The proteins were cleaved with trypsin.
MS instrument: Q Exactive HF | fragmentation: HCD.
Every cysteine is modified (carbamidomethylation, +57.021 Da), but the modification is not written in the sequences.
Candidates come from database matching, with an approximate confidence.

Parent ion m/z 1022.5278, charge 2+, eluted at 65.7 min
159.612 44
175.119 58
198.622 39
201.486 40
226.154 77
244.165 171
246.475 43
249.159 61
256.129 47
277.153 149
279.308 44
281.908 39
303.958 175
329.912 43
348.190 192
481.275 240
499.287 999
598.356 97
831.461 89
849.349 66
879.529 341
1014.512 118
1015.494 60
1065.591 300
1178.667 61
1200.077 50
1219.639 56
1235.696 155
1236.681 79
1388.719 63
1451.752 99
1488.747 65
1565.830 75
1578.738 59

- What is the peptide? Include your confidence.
  IYAMNSEGLGEPALVPGTPK
Confidence: 0.99
Could also be: nothing close

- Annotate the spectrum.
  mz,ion
244.165,y2
499.287,y5
598.356,y6
879.529,y9
1065.591,y11
1178.667,y12
1235.696,y13
1451.752,y15
1565.830,y16
277.153,b2
348.190,b3
226.154,y2-H2O
481.275,y5-H2O
849.349,b8-NH3
249.159,a2
256.129,internal-PGT

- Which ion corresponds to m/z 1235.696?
  m/z 1235.696 is due to y13, that is, the last 13 residues (GLGEPALVPGTPK), charge 1+.